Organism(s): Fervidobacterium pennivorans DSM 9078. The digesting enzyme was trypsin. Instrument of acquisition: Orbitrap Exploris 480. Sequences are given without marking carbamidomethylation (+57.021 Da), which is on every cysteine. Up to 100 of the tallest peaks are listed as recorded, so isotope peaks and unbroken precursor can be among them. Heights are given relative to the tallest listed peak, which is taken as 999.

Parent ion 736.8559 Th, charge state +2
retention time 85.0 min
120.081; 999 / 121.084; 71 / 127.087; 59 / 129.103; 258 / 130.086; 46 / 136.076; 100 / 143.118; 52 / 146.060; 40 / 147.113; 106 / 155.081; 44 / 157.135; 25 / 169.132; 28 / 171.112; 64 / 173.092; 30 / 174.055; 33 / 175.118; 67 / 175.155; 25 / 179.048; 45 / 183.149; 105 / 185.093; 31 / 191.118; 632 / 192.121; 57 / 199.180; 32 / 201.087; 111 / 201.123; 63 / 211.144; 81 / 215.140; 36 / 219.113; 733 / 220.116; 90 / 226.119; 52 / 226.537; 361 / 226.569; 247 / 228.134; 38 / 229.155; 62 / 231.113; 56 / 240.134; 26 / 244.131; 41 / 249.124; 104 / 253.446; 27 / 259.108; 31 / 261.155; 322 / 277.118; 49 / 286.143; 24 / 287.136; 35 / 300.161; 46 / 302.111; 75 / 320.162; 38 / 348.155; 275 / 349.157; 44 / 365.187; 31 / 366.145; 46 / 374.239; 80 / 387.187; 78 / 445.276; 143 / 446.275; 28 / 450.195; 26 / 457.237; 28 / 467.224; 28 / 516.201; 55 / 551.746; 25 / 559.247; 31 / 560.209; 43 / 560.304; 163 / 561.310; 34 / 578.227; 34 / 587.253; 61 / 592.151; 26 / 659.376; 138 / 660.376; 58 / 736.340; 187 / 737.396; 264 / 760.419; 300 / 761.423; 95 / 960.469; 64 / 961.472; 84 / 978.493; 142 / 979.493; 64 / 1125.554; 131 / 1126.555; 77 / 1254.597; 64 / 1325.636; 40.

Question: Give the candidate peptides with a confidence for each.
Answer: FAEFW(diox)TVDAINK
How sure: 90%

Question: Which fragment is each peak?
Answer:
| m/z | ion |
|---|---|
| 120.081 | imm F |
| 121.084 | imm F iso1 |
| 129.103 | y1-H2O |
| 130.086 | y1-NH3 |
| 147.113 | y1 |
| 173.092 | internal AE-CO |
| 191.118 | a2 |
| 192.121 | a2 iso1 |
| 201.087 | internal AE |
| 201.123 | internal TV |
| 219.113 | b2 |
| 220.116 | b2 iso1 |
| 228.134 | internal IN |
| 244.131 | y2-NH3 |
| 249.124 | internal EF-CO |
| 259.108 | internal EF-H2O |
| 261.155 | y2 |
| 277.118 | internal EF |
| 320.162 | a3 |
| 348.155 | b3 |
| 349.157 | b3 iso1 |
| 366.145 | internal FW(diox) |
| 374.239 | y3 |
| 387.187 | internal TVDA |
| 445.276 | y4 |
| 446.275 | y4 iso1 |
| 560.304 | y5 |
| 561.310 | y5 iso1 |
| 659.376 | y6 |
| 660.376 | y6 iso1 |
| 760.419 | y7 |
| 761.423 | y7 iso1 |
| 960.469 | y8-H2O |
| 978.493 | y8 |
| 979.493 | y8 iso1 |
| 1125.554 | y9 |
| 1126.555 | y9 iso1 |
| 1254.597 | y10 |
| 1325.636 | y11 |